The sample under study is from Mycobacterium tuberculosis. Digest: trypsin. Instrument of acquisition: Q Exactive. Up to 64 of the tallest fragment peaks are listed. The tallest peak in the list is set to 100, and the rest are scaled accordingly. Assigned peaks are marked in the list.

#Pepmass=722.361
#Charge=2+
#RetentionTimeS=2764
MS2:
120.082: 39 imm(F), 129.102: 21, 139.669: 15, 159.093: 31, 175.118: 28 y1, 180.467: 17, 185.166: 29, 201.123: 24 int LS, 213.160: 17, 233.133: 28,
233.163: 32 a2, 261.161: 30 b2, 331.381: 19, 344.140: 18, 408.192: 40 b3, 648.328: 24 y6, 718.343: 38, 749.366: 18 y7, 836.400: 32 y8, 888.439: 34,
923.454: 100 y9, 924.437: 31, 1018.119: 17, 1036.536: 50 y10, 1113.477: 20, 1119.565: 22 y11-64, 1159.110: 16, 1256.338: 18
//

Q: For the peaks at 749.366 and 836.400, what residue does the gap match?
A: The gap is 87.034, which matches serine (S), residue mass 87.032.

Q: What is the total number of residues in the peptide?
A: It has 13 residues.

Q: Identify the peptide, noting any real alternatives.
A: LFM[+15.9949]LSSTSSDALR [very strong]

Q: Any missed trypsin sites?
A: It has none.

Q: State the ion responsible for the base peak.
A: Ion y9 is the peak at m/z 923.454: the last 9 residues (SSTSSDALR), charge 1+.